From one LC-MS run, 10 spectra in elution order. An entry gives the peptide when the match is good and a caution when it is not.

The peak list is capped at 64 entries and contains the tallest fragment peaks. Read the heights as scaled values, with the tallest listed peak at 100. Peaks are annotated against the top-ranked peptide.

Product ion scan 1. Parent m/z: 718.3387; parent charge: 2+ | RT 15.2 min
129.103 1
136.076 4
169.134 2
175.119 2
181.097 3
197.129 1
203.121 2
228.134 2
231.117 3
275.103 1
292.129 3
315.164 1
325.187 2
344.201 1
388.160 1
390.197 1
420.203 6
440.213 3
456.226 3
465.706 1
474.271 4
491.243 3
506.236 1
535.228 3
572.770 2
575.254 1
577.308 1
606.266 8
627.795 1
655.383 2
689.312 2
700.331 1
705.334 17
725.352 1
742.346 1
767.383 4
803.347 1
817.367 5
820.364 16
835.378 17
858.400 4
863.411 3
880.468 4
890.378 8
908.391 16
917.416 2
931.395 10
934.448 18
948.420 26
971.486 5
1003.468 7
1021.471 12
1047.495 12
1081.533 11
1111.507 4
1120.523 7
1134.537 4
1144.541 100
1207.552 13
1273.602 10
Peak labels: y1 +R = 175.119 | y3 +AC(pam) = 420.203 | y4 +D = 535.228 | y5 +A = 606.266 | y6 +V = 705.334 | y7 +D = 820.364 | y8 +Q = 948.420 | y9 +V = 1047.495 | y10 +P = 1144.541 | y10 2+ = 572.770 | b2 +YQ = 292.129 | y8-NH3 = 931.395 | y8-H2O 2+ = 465.706 | y11-H2O 2+ = 627.795 | b2-NH3 = 275.103 | internal PV-CO = 169.134 | internal PV = 197.129 | internal VQ = 228.134 | internal QPV = 325.187 | internal PVQD = 440.213 | immonium Y = 136.076
Matches:
* YQPVQDVADAC(pam)R (more likely than not, 75%)

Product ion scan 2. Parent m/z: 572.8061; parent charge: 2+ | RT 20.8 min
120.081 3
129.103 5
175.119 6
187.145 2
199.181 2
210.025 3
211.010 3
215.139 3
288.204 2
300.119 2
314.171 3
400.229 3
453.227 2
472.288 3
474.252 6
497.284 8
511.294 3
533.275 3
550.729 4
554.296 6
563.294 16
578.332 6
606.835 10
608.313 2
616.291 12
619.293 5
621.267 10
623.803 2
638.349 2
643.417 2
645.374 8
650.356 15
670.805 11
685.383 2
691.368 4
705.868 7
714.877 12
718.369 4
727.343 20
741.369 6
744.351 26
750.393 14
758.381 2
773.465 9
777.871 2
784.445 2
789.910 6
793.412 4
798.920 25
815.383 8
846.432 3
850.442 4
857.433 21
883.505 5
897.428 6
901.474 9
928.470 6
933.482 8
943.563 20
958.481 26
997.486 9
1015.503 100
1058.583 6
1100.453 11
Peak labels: y1 +R = 175.119 | y3 +FM = 453.227 | y4 +Y = 616.291 | y5 +Q = 744.351 | y6 +L = 857.433 | y7 +T = 958.481 | y8 +G = 1015.503 | y8-H2O = 997.486 | p-H2O 2+ = 563.294 | internal TL-CO = 187.145 | internal TL = 215.139 | immonium F = 120.081
Matches:
* KGTLQYFMR as its M+1 isotope (almost certain, 99%)

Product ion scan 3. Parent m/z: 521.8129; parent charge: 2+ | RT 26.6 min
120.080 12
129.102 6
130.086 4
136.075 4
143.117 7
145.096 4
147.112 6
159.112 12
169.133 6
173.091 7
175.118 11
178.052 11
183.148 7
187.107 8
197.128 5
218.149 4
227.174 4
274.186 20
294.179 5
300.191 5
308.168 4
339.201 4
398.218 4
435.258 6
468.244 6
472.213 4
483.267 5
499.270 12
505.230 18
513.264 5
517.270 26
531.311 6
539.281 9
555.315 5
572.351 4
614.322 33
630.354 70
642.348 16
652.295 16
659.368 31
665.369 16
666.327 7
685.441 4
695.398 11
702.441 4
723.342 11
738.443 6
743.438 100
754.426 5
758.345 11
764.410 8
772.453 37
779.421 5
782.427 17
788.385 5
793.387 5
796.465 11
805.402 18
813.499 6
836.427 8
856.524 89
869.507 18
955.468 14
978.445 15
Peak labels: y1 +K = 147.112 | y2 +A = 218.149 | y5 +EAL = 531.311 | y6 +Q = 659.368 | y7 +L = 772.453 | y8 +P = 869.507 | y8 2+ = 435.258 | y1-H2O = 129.102 | y1-NH3 = 130.086 | y6-NH3 = 642.348 | a2 = 143.117
Matches:
* GIPLQEALAK as its M+3 isotope (almost certain, 99%)

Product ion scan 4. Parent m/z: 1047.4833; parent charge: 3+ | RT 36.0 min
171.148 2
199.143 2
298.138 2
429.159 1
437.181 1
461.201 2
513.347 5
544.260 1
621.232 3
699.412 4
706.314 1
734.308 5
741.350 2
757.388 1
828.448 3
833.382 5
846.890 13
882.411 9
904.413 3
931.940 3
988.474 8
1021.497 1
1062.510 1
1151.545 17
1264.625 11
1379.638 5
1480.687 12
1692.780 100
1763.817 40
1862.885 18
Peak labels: y4 = 513.347 | y6 +GE = 699.412 | y7 +E = 828.448 | y8 +C(cam) = 988.474 | y9 +Y = 1151.545 | y10 +I = 1264.625 | y11 +D = 1379.638 | y12 +T = 1480.687 | y14 +PD = 1692.780 | y14 2+ = 846.890 | y15 +A = 1763.817 | y15 2+ = 882.411 | y16 +V = 1862.885 | y16 2+ = 931.940 | b2 +VV = 199.143 | b5 +ETD = 544.260 | a2 = 171.148 | internal PAE = 298.138 | internal PDTD = 429.159 | internal YC(cam)I = 437.181 | internal PAEY = 461.201 | internal PAEYC(cam) = 621.232 | internal PAEYC(cam)I = 734.308
Matches:
* VVETDPAEYC(cam)IVAPDTDIYC(cam)EGEPIKR as its M+1 isotope (almost certain, 99%)

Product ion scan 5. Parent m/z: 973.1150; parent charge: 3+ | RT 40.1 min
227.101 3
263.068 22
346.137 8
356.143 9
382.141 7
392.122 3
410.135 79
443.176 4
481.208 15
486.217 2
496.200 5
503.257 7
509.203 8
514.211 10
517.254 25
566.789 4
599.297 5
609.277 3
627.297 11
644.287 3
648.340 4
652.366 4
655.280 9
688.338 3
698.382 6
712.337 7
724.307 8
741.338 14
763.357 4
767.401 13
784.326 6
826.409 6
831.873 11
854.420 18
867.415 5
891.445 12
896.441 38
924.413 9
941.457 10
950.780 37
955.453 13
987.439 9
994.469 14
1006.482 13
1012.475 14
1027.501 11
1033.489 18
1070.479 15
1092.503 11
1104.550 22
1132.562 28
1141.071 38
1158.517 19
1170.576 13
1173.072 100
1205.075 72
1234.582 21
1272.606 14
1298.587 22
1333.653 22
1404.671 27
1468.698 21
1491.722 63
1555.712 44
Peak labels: y6 = 712.337 | y8 +KD = 955.453 | y9 +D = 1070.479 | y11 +EV = 1298.587 | y13 +AV = 1468.698 | y14 +S = 1555.712 | y19 2+ = 1027.501 | y22 2+ +PEE = 1205.075 | b2 +M(ox)D = 263.068 | b3 +F = 410.135 | b4 +V = 509.203 | b3-CH4SO = 346.137 | b3-H2O = 392.122 | a3 = 382.141 | a4 = 481.208 | internal PEE = 356.143 | internal PEES = 443.176 | internal PEESA = 514.211 | internal PEESAL = 627.297
Matches:
* M(ox)DFVPEESALNLSAVEVDKDTMAM(diox)VK (less likely, 20%)
* M(ox)DFVPEESALNLSAVEVDKDTM(diox)AMVK (less likely, 20%)

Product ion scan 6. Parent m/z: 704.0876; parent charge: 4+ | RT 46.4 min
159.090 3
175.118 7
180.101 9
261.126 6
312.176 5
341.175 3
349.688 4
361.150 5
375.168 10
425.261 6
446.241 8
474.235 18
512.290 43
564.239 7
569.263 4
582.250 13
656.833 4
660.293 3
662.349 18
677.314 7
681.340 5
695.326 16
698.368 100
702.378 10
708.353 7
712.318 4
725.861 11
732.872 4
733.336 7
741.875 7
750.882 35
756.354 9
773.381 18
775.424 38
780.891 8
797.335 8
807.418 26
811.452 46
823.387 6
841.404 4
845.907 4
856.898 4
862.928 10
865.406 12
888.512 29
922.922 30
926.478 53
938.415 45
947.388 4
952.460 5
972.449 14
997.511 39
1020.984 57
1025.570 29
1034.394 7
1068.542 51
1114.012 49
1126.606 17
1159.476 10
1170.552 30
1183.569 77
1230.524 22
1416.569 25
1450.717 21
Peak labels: y1 +R = 175.118 | y6 = 662.349 | y7 +I = 775.424 | y8 +L = 888.512 | y9 +H = 1025.570 | y10 +T = 1126.606 | y12 2+ +DA = 656.833 | y14 2+ +ST = 750.882 | y15 2+ +I = 807.418 | b5 = 582.250 | b6 +I = 695.326 | b7 +Q = 823.387 | b8 +D = 938.415 | y13-H2O 2+ = 698.368 | y14-H2O 2+ = 741.875 | y16-NH3 2+ = 862.928 | b5-H2O = 564.239 | b6-H2O = 677.314
Matches:
* IHEDSIQDMQISTDATHLITASLDR as its M+3 isotope (about even, 60%)
* IHEDSIQDMQ(deam)ISTDATHLITASLDR as its M+2 isotope (less likely, 35%)

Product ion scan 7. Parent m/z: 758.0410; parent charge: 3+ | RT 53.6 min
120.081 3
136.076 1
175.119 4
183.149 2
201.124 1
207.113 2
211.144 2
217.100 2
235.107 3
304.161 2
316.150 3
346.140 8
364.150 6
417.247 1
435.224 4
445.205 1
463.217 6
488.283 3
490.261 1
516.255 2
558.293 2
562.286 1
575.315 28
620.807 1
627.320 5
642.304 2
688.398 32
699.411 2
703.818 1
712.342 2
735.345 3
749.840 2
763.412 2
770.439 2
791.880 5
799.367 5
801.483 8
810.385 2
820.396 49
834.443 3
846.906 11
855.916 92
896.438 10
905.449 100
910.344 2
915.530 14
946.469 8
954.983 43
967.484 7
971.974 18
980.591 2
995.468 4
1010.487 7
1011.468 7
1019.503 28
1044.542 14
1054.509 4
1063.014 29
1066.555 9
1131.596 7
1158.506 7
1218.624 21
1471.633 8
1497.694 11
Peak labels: y1 +R = 175.119 | y2 +E = 304.161 | y3 +I = 417.247 | y4 +A = 488.283 | y5 +S = 575.315 | y6 +L = 688.398 | y7 +L = 801.483 | y8 +N = 915.530 | y10 +SE = 1131.596 | y11 +S = 1218.624 | y13 2+ +ND(na) = 735.345 | y14 2+ +L = 791.880 | y15 2+ +G = 820.396 | y16 2+ +A = 855.916 | y17 2+ +V = 905.449 | y18 2+ +V = 954.983 | y19 2+ +E = 1019.503 | y20 2+ +S = 1063.014 | b2 +FS = 235.107 | b3 +E = 364.150 | b4 +V = 463.217 | b5 +V = 562.286 | b14 = 1471.633 | y5-NH3 = 558.293 | y16-H2O 2+ = 846.906 | y17-H2O 2+ = 896.438 | y18-NH3 2+ = 946.469 | y20-NH3 2+ = 1054.509 | b2-H2O = 217.100 | b3-H2O = 346.140 | b4-H2O = 445.205 | a2 = 207.113 | a4 = 435.224 | internal LS = 201.124 | internal SEV = 316.150 | immonium F = 120.081
Matches:
* FSEVVAGLNDSSENLLSAIER + a sodium ion in place of a proton (+21.982 Da) (site open) (highly likely, 90%)

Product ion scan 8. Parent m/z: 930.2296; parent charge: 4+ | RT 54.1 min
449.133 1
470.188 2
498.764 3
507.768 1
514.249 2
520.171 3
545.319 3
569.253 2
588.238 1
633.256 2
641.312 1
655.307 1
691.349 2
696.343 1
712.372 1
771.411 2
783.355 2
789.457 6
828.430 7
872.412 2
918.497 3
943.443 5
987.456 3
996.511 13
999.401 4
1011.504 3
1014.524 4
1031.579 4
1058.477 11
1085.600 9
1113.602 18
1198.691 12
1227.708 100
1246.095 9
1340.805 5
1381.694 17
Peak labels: y4 = 514.249 | y6 +VV = 712.372 | y7 +C(cam) = 872.412 | y8 +A = 943.443 | y9 +D = 1058.477 | y12 +PLI = 1381.694 | y12 2+ = 691.349 | y18 2+ = 1011.504 | y22 2+ = 1246.095 | b4 = 545.319 | b6 +PE = 771.411 | b7 +G = 828.430 | b9 +VS = 1014.524 | b9 2+ = 507.768 | b10 +V = 1113.602 | b9-H2O = 996.511 | b9-H2O 2+ = 498.764 | a10 = 1085.600 | internal PEEN = 470.188 | internal PLSVDE = 641.312
Matches:
* RQFLPEGVSVIPEENPLSVDEPLIDAC(cam)VVHMAR as its M+1 isotope (highly likely, 90%)

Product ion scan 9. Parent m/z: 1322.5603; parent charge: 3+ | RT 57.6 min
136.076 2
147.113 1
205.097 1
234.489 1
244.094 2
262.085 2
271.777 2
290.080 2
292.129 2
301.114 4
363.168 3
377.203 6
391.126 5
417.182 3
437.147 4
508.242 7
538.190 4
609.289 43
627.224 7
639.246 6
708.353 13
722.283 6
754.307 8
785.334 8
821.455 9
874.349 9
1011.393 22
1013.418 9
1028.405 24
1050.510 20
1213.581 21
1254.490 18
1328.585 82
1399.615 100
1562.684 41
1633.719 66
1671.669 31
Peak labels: y1 +K = 147.113 | y3 +TE = 377.203 | y4 +M = 508.242 | y5 +T = 609.289 | y6 +V = 708.353 | y7 +L = 821.455 | y9 +ND = 1050.510 | y10 +Y = 1213.581 | y11 +D = 1328.585 | y12 +A = 1399.615 | y13 +Y = 1562.684 | y14 +A = 1633.719 | b2 +NE = 244.094 | b3 +G = 301.114 | b9 = 1028.405 | b11 +PE = 1254.490 | b9-NH3 = 1011.393 | internal TC(cam) = 262.085 | internal C(cam)E = 290.080 | internal YQ = 292.129 | internal YQA = 363.168 | internal TC(cam)E = 391.126 | internal C(cam)EF = 437.147 | immonium Y = 136.076
Matches:
* NEGIDM(ox)THNPEFTTC(cam)EFYQAYADYNDLVTMTEK as its M+2 isotope (highly likely, 95%)

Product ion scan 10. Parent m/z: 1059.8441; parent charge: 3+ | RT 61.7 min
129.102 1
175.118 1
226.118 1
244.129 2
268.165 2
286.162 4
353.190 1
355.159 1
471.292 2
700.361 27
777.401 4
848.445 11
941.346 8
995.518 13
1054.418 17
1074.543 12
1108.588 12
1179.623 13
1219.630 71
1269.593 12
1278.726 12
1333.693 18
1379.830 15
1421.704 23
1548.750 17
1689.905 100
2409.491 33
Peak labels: y1 +R = 175.118 | y7 = 777.401 | y8 +A = 848.445 | y9 +F = 995.518 | y10 +L = 1108.588 | y11 +A = 1179.623 | y12 +V = 1278.726 | b8 = 941.346 | b9 +I = 1054.418 | internal TAA-H2O = 226.118 | internal TAA = 244.129 | internal PDAA = 355.159
Matches:
* AIDHDC(cam)NDIPDAAM(ox)TAAVVALFAEGTTTIR as its M+2 isotope (highly likely, 90%)

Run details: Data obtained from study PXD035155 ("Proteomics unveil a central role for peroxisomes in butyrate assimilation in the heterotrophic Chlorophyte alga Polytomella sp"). Organism of origin: Polytomella sp. SAG 198.80. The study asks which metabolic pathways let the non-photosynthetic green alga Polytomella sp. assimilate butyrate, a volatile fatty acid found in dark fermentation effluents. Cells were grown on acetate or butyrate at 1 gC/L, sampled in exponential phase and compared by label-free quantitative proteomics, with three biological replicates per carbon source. The sample: strain: SAG 198.80; material: cells; medium: HAP medium with acetate (1 gC/L); time: exponential growth phase. Digestion was done with trypsin. The instrument in this experiment was Q Exactive HF.